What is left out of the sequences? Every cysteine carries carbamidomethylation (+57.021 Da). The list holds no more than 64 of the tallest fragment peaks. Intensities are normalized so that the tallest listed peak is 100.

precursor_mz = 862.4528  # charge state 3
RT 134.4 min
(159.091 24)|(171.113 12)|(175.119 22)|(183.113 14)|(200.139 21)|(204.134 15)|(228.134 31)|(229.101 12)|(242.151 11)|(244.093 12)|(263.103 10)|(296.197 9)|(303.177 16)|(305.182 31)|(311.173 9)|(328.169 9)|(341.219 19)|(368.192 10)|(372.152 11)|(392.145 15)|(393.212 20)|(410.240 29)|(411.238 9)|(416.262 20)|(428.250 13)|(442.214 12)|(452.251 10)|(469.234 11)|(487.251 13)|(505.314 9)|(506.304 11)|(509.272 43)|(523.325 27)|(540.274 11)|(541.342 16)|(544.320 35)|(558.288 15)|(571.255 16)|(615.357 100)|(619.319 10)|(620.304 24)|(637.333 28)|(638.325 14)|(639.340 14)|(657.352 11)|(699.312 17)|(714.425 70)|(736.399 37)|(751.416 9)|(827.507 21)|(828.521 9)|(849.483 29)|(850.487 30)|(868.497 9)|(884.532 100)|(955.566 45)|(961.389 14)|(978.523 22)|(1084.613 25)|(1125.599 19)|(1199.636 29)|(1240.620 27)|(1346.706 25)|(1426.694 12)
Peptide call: QVISLPMVNEQFDEAGLVAQLQR (99%)
PTMs: none; Calculated mass: 2584.3319 Da; Backbone bonds with an ion: 16 of 22; From protein: TolR protein (B9G79_14320, A0A1Z3NB33); Taxon: Bdellovibrio bacteriovorus; Neutral mass: 2584.337 Da
Annotation:
171.113: int(GL)
175.119: y1
200.139: a2
228.134: b2
229.101: int(PM)
242.151: int(QL)
244.093: int(NE)
263.103: int(FD)
303.177: y2
328.169: int(PMV)
341.219: b3
372.152: int(NEQ)
392.145: int(FDE)
410.240: b4-H2O
416.262: y3
428.250: b4
442.214: int(PMVN)
523.325: b5-H2O
544.320: y4
571.255: int(PMVNE)
615.357: y5
699.312: int(PMVNEQ)
714.425: y6
751.416: b7-H2O
827.507: y7
850.487: b8-H2O
868.497: b8
884.532: y8
955.566: y9
1084.613: y10
1199.636: y11
1346.706: y12

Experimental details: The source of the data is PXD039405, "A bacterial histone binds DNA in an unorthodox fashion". Cleaved with trypsin. The spectra were recorded with HCD fragmentation.